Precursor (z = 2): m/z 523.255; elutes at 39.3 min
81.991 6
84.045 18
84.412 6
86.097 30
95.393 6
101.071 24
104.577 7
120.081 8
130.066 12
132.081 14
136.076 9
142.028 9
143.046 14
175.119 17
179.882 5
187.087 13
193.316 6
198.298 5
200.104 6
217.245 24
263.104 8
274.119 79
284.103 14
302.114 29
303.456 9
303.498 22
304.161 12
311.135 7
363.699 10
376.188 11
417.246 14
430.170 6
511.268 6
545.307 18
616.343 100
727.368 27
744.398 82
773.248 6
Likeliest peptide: DWQAQIER
Est. probability: 99%
Competing matches: none close
Modified residues: none
Calculated mass: 1044.4989 Da
Matched intensity: 70%
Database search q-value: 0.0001
Protein: GTP-binding nuclear protein Ran (Ran, Q9VZ23)
Location: 192-199
Order taken from the database: D1-W2
Labelled peaks:
84.045	imm. E-H2O
86.097	imm. L/I
101.071	imm. Q
175.119	y1
200.104	int(QA)
274.119	a2
284.103	b2-H2O
302.114	b2
304.161	y2
363.699	y6-H2O++
417.246	y3
430.170	b3
545.307	y4
616.343	y5
727.368	y6-NH3
744.398	y6

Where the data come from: The sample under study is from Drosophila melanogaster. Experimental condition: material: cultured cells; medium: Schneider's Drosophila medium; time: 48 h. Proteins were cut into peptides with trypsin. Tandem mass spectra were obtained on Q Exactive HF by means of HCD fragmentation.